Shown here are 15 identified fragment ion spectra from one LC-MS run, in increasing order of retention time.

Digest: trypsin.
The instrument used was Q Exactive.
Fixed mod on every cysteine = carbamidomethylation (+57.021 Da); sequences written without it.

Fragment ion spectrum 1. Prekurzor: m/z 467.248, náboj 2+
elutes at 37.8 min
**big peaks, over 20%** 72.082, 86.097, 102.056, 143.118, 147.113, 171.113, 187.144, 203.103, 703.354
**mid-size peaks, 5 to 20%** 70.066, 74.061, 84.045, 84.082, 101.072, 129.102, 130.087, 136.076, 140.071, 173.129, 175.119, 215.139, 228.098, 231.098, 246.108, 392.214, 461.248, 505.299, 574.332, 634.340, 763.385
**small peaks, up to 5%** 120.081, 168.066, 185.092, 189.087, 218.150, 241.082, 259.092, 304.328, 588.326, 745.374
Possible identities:
1) GLEEISSAK - 0.99
Matched intensity: 65% | Neutral mass: 932.481 Da | Stretches of unproven order: G1-L2
Identified fragments: 84.045: Imm-E-H2O, 84.082: Imm-K-NH3, 86.097: Imm-L/I, 102.056: Imm-E, 129.102: y1-H2O, 130.087: y1-NH3, 143.118: a2, 147.113: y1, 171.113: b2, 218.150: y2, 228.098: SSA-H2O internal, 231.098: EE-CO internal, 241.082: EE-H2O internal, 246.108: SSA internal, 259.092: EE internal, 392.214: y4, 505.299: y5, 634.340: y6, 745.374: y7-H2O, 763.385: y7

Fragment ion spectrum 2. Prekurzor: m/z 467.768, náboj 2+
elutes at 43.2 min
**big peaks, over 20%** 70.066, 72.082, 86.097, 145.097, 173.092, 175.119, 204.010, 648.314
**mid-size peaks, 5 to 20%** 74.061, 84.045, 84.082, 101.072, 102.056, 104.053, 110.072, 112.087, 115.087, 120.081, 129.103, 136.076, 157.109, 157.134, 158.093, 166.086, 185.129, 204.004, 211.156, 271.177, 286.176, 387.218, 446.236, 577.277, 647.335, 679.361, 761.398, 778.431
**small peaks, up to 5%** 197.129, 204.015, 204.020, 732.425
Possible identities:
1) RVMPYLR - 0.98
Matched intensity: 48% | Neutral mass: 933.521 Da | Stretches of unproven order: P4-Y5
Identified fragments: 70.066: Imm-P, 72.082: Imm-V, 86.097: Imm-L/I, 104.053: Imm-M, 112.087: Imm-R-NH3, 136.076: Imm-Y, 157.109: y1-H2O, 158.093: y1-NH3, 175.119: y1, 271.177: y2-NH3, 387.218: b3, 647.335: b5, 679.361: y5, 761.398: y6-NH3, 778.431: y6

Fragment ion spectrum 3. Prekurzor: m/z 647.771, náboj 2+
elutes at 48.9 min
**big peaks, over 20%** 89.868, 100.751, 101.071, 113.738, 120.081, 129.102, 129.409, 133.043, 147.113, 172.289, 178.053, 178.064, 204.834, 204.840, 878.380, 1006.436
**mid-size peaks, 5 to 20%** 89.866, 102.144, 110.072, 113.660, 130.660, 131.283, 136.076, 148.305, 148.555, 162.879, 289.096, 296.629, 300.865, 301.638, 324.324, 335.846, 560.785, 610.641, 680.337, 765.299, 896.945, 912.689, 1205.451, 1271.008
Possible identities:
1) CQQICDEWR - 0.90
Matched intensity: 20% | Neutral mass: 1293.527 Da | Stretches of unproven order: C1-Q2, C5-R9
Identified fragments: 101.071: Imm-Q, 133.043: a1, 289.096: b2, 765.299: y5, 878.380: y6, 1006.436: y7

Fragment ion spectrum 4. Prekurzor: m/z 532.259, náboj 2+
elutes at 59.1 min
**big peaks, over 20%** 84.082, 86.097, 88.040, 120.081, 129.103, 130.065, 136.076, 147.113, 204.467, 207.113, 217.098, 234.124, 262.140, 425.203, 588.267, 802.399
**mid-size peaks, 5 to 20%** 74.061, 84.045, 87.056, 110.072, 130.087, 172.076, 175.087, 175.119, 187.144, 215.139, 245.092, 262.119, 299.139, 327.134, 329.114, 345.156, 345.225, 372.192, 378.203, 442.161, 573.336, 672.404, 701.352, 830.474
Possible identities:
1) NFTIYYDK - 0.99
Matched intensity: 79% | Neutral mass: 1062.503 Da | Stretches of unproven order: N1-F2
Identified fragments: 74.061: Imm-T, 84.082: Imm-K-NH3, 86.097: Imm-L/I, 87.056: a1, 88.040: Imm-D, 120.081: Imm-F, 129.103: y1-H2O, 130.087: y1-NH3, 136.076: Imm-Y, 147.113: y1, 187.144: TI-CO internal, 215.139: TI internal, 234.124: a2, 245.092: b2-NH3, 262.119: b2, 262.140: y2, 299.139: YY-CO internal, 327.134: YY internal, 345.156: b3-H2O, 378.203: TIY internal, 425.203: y3, 442.161: YYD internal, 588.267: y4, 701.352: y5, 802.399: y6
Probable second peptide in the scan: AYGTVIDGLR (2+, m/z 532.79): 175.119: y1, 345.225: y3, 573.336: y5, 672.404: y6, 830.474: y8

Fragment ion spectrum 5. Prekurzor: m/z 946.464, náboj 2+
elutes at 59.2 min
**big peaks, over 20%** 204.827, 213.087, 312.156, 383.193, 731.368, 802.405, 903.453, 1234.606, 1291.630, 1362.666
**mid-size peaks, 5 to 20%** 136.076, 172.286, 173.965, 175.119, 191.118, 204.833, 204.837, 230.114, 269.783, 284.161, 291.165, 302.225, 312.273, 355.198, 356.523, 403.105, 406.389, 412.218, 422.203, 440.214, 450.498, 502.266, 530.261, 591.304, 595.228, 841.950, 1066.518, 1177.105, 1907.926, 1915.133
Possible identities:
1) FAPDVAGPAYTAPVGSSER - 0.90
Matched intensity: 70% | Neutral mass: 1890.913 Da | Stretches of unproven order: F1-V5, P8-A9, P13-E18
Identified fragments: 136.076: Imm-Y, 175.119: y1, 191.118: a2, 213.087: PD internal, 312.156: PDV internal, 383.193: APDV internal, 440.214: PDVAG internal, 502.266: a5, 530.261: b5, 731.368: y7, 802.405: y8, 903.453: y9, 1066.518: y10, 1234.606: y12, 1291.630: y13, 1362.666: y14

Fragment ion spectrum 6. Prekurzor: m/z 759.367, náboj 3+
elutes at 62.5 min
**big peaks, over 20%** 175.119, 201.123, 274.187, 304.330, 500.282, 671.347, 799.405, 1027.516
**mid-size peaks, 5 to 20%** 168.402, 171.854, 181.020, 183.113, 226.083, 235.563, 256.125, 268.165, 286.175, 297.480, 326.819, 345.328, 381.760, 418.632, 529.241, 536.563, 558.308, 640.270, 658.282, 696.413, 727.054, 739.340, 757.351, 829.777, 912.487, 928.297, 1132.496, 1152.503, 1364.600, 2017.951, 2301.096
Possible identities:
1) EVYEHVYETVDIQGNPEVR - 0.99
Matched intensity: 66% | Neutral mass: 2275.079 Da | Stretches of unproven order: E1-H5, Y7-V10, G14-N15, P16-E17
Identified fragments: 175.119: y1, 201.123: a2, 274.187: y2, 500.282: y4, 529.241: VYEH internal, 640.270: b5-H2O, 658.282: b5, 671.347: y6, 739.340: b12++, 757.351: b6, 799.405: y7, 912.487: y8, 1027.516: y9, 1132.496: b9-H2O, 1364.600: b11

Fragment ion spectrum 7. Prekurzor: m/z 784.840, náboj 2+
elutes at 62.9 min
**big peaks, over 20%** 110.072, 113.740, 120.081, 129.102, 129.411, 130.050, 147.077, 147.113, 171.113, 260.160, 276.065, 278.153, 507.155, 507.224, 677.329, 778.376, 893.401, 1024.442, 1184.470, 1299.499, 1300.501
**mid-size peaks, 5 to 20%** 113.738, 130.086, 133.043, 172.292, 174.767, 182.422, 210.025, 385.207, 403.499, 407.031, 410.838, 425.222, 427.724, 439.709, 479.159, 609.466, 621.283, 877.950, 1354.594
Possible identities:
1) LGVDCMDTGINDMK - 0.99
Matched intensity: 57% | Neutral mass: 1567.665 Da | Stretches of unproven order: L1-G2, G9-I10, N11-D12
Identified fragments: 129.102: y1-H2O, 130.086: y1-NH3, 133.043: Imm-C(cam), 147.113: y1, 171.113: b2, 276.065: DC internal, 278.153: y2, 385.207: b4, 507.224: y4, 677.329: y6, 778.376: y7, 893.401: y8, 1024.442: y9, 1184.470: y10, 1299.499: y11, 1300.501: y11 iso1

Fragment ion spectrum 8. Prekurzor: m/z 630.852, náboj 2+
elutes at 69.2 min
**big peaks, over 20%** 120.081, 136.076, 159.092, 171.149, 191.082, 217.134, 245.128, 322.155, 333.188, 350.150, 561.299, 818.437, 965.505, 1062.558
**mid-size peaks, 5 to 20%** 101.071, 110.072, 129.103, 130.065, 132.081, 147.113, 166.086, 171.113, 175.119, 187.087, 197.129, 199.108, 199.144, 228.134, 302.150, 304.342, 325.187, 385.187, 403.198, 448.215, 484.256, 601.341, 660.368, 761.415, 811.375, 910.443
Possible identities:
1) VVPFGTVIDGTR - 0.99
Matched intensity: 61% | Neutral mass: 1259.689 Da | Stretches of unproven order: G10-T11
Identified fragments: 120.081: Imm-F, 171.149: a2, 175.119: y1, 197.129: VP internal, 199.144: b2, 217.134: PF-CO internal, 245.128: PF internal, 302.150: PFG internal, 333.188: y3, 403.198: PFGT internal, 448.215: y4, 561.299: y5, 660.368: y6, 761.415: y7, 818.437: y8, 965.505: y9, 1062.558: y10

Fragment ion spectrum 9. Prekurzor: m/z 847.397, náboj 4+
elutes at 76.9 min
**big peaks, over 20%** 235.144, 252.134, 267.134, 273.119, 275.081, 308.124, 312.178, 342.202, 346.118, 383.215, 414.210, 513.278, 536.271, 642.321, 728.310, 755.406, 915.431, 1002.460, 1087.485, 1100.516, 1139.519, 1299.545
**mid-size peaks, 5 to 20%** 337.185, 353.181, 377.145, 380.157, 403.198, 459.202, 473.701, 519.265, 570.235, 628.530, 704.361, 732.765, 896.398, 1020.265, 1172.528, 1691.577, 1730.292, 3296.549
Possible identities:
1) GNNKVELCNAINSALFNDLCHSSSEQTAHR - 0.90
Matched intensity: 58% | Neutral mass: 3385.559 Da | Stretches of unproven order: G1-K4, N9-A10, N12-L19, S22-T27, H29-R30
Identified fragments: 273.119: NSA internal, 275.081: CN internal, 312.178: y2, 342.202: VEL internal, 346.118: CNA internal, 377.145: FND internal, 383.215: y3, 414.210: b4, 459.202: LCNA internal, 513.278: b5, 642.321: b6, 755.406: b7, 915.431: b8, 1002.460: y9, 1087.485: y19++, 1100.516: b10, 1139.519: y10, 1299.545: y11

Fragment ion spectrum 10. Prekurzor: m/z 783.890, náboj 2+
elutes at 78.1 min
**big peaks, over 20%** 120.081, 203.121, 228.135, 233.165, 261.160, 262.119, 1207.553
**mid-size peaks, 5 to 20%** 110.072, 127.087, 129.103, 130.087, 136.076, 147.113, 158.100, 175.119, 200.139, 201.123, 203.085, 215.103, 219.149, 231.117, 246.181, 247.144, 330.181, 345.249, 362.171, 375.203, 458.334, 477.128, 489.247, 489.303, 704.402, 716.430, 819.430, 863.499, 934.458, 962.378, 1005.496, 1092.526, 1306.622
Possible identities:
1) LFVDSADDMDIVVK - 0.99
Matched intensity: 70% | Neutral mass: 1565.765 Da | Stretches of unproven order: L1-F2, M9-D10
Identified fragments: 120.081: Imm-F, 129.103: y1-H2O, 130.087: y1-NH3, 147.113: y1, 215.103: VD internal, 219.149: FV-CO internal, 233.165: a2, 246.181: y2, 247.144: FV internal, 261.160: b2, 345.249: y3, 362.171: FVD internal, 458.334: y4, 477.128: DDMD internal, 704.402: y6, 819.430: y7, 934.458: y8, 1005.496: y9, 1092.526: y10, 1207.553: y11, 1306.622: y12

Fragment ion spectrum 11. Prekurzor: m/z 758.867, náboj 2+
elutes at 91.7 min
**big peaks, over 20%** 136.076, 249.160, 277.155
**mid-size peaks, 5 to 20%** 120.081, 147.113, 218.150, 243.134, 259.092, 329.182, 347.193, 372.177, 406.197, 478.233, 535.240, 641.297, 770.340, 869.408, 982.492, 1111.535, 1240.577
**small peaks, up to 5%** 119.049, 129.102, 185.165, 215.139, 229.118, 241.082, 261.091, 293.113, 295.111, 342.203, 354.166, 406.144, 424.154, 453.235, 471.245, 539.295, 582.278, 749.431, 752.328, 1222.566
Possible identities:
1) YLEELVEYMEAK - 0.99
Matched intensity: 95% | Neutral mass: 1515.719 Da | Stretches of unproven order: Y1-L2
Identified fragments: 129.102: y1-H2O, 136.076: Imm-Y, 147.113: y1, 215.139: LE-CO internal, 218.150: y2, 229.118: VE internal, 241.082: EE-H2O internal, 243.134: LE internal, 249.160: a2, 259.092: EE internal, 261.091: ME internal, 277.155: b2, 293.113: EY internal, 295.111: YM internal, 329.182: y3-H2O, 342.203: ELV internal, 347.193: y3, 354.166: LEE-H2O internal, 372.177: LEE internal, 406.144: EYM-H2O internal, 406.197: b3, 424.154: EYM internal, 471.245: EELV internal, 478.233: y4, 535.240: b4, 641.297: y5, 752.328: y6-H2O, 770.340: y6, 869.408: y7, 982.492: y8, 1111.535: y9, 1222.566: y10-H2O, 1240.577: y10

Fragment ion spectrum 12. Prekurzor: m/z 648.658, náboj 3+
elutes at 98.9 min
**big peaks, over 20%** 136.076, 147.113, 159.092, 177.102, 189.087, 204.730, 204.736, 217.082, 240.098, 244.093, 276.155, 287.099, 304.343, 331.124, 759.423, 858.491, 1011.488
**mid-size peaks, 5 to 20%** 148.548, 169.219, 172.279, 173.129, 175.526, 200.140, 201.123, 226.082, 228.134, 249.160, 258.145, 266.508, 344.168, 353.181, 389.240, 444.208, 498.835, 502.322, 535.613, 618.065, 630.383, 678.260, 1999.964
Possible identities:
1) SENLGNDLNEVEQLLEK - 0.99
Matched intensity: 36% | Neutral mass: 1942.952 Da | Stretches of unproven order: S1-E2, G5-E10
Identified fragments: 147.113: y1, 189.087: a2, 217.082: b2, 258.145: y2-H2O, 276.155: y2, 287.099: GND internal, 331.124: b3, 389.240: y3, 444.208: b4, 502.322: y4, 630.383: y5, 759.423: y6, 858.491: y7

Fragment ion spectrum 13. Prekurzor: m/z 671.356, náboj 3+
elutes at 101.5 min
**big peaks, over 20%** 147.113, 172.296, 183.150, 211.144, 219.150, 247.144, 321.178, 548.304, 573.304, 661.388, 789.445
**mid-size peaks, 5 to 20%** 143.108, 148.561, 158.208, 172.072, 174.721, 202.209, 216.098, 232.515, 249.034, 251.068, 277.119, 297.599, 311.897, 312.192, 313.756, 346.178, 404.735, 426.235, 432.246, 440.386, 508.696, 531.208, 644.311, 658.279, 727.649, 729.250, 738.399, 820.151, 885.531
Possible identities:
1) VFPITNFFEQQINISSK - 0.90
Matched intensity: 45% | Neutral mass: 2011.046 Da | Stretches of unproven order: V1-F2, P3-Q10, N13-I14
Identified fragments: 147.113: y1, 219.150: a2, 247.144: b2, 312.192: PIT internal, 321.178: y3, 426.235: PITN internal, 548.304: y5, 573.304: PITNF internal, 661.388: y6, 789.445: y7

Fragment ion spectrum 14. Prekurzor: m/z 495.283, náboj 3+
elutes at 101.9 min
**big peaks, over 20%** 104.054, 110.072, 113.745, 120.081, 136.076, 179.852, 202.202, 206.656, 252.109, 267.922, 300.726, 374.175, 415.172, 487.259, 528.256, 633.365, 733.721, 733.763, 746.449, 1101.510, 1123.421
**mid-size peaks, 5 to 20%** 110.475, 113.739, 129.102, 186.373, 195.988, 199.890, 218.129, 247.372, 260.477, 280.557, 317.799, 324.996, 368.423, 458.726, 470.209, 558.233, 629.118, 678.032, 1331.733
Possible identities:
1) HNYLPLIMEILK - 0.90
Matched intensity: 42% | Neutral mass: 1482.827 Da | Stretches of unproven order: H1-N2, P5-L6, M8-K12
Identified fragments: 104.054: Imm-M, 110.072: Imm-H, 129.102: y1-H2O, 136.076: Imm-Y, 252.109: b2, 374.175: IME internal, 415.172: b3, 487.259: LIME internal, 528.256: b4, 633.365: y5, 746.449: y6

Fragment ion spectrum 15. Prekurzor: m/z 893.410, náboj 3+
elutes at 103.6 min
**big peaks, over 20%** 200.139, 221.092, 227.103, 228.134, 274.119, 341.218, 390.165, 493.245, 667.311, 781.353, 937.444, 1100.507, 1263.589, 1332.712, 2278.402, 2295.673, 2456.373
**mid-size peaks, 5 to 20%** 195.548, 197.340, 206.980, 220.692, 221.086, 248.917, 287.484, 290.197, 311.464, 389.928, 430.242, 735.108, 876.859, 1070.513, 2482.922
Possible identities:
1) TPFFENLEGIDWEYGVNPEYMK - 0.90
Matched intensity: 40% | Neutral mass: 2677.208 Da | Stretches of unproven order: T1-F4, E5-D11, W12-E13, G15-V16, P18-K22
Identified fragments: 390.165: PEY internal, 493.245: b4, 667.311: y5, 781.353: y6, 937.444: y8, 1100.507: y9, 1263.589: b11